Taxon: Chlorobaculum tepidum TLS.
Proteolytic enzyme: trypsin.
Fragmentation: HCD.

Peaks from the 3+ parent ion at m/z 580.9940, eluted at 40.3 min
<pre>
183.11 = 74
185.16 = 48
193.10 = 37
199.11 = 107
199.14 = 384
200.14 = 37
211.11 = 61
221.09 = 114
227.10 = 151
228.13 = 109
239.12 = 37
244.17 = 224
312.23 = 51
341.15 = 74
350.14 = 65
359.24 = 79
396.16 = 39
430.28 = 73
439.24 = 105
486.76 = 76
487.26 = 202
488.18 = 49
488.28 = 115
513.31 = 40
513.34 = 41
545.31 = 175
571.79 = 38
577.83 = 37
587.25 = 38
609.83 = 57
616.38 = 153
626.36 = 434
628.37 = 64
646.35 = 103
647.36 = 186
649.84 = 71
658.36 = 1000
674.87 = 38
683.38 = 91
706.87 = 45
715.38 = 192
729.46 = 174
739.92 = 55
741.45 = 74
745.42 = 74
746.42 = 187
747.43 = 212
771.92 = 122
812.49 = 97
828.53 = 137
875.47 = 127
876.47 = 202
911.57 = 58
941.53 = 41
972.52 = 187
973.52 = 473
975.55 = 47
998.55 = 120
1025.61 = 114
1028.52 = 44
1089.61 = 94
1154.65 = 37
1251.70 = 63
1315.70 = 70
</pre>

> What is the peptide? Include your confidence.
VVLNPENM[Oxidation]VIKEALR
Confidence in the match: very strong

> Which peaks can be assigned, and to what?
mz,ion
199.14,b(2)
312.23,b(3)
341.15,internal NPE
359.24,y(3)
488.18,internal PENM[Oxidation]
488.28,y(4)
513.31,y(9)-CH4SO 2+
545.31,y(9) 2+
577.83,y(10)-CH4SO 2+
587.25,internal PENM[Oxidation]V
609.83,y(10) 2+
616.38,y(5)
626.36,y(11)-CH4SO 2+
649.84,y(11)-NH3 2+
658.36,y(11) 2+
683.38,y(12)-CH4SO 2+
706.87,y(12)-NH3 2+
715.38,y(12) 2+
729.46,y(6)
739.92,y(13)-CH4SO 2+
771.92,y(13) 2+
828.53,y(7)
911.57,y(8)-CH4SO
1025.61,y(9)-CH4SO
1089.61,y(9)
1154.65,y(10)-CH4SO
1251.70,y(11)-CH4SO
1315.70,y(11)

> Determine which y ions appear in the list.
y3, y4, y5, y6, y7, y9, y10, y11, y12 and y13.

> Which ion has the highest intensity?
The signal at m/z 658.36 is annotated y(11) 2+: the last 11 residues (PENMVIKEALR), charge 2+.

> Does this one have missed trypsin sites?
Cleavage did not occur after K11; the total is 1.

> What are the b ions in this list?
b2 and b3.